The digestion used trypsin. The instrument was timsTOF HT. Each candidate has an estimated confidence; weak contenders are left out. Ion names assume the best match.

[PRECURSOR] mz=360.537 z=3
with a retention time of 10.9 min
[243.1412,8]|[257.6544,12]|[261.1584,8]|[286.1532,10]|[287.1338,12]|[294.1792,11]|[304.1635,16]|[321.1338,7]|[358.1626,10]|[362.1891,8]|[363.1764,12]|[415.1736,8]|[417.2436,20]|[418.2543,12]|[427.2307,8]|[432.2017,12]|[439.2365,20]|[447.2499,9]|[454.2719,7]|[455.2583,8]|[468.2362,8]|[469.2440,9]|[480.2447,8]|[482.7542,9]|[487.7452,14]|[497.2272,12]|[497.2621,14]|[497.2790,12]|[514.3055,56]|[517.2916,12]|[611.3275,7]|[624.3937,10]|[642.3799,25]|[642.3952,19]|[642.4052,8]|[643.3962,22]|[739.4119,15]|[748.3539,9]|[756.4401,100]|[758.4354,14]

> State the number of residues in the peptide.
A total of 9 residues.

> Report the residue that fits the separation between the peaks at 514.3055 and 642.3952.
The residue matching the gap of 128.0897 is lysine (K), residue mass 128.0950.

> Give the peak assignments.
304.1635 = y2, 417.2436 = y3, 514.3055 = y4, 257.6544 = y4++, 642.3952 = y5, 756.4401 = y6, 447.2499 = y7++, 286.1532 = y2-H2O, 287.1338 = y2-NH3, 497.2790 = y4-NH3, 624.3937 = y5-H2O, 739.4119 = y6-NH3, 758.4354 = b7-H2O

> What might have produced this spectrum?
VSHNKPLER, 99%